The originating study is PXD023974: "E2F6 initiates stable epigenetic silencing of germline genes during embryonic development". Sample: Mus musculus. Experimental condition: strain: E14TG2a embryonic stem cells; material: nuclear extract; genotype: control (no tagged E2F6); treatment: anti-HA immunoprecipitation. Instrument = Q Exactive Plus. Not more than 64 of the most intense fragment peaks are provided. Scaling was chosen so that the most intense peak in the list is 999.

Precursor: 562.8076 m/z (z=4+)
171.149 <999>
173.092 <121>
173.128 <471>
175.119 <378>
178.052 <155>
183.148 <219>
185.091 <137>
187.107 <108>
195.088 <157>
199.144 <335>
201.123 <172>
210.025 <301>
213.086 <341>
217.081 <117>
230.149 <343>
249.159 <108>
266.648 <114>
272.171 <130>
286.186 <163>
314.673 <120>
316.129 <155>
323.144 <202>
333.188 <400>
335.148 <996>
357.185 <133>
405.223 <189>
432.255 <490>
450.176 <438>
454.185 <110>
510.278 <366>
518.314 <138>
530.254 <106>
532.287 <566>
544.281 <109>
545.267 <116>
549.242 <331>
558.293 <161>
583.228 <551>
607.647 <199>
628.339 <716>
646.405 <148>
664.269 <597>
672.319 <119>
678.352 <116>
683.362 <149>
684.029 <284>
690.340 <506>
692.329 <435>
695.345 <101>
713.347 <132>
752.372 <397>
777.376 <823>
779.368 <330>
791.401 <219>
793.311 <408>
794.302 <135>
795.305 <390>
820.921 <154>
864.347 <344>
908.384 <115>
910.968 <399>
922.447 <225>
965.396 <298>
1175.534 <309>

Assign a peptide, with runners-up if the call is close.
VVTKPGHIIKPITAEDVDC(cam)R - firm

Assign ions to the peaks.
171.149: a2, 335.148: y2, 664.269: y5, 450.176: y3, 793.311: y6, 910.968: y16^2, 175.119: y1, 864.347: y7, 199.144: b2, 549.242: y4, 1175.534: y10, 965.396: y8, 684.029: y18^3, 607.647: y16^3, 405.223: PGHI internal, 646.405: PGHIIK internal, 518.314: PGHII internal, 794.302: y6+i

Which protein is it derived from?
U3 small nucleolar RNA-associated protein 14 homolog A (Utp14a, Q640M1), residues 718 to 737.

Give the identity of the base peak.
The ion observed at m/z 171.149 is a2. It represents the first 2 residues (VV), charge 1+, minus CO.

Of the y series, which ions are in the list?
y1, y2, y3, y4, y5, y6, y7, y8, y10, y16 and y18.

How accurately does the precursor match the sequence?
The theoretical m/z is 562.8084, which gives an error of -1.4 ppm.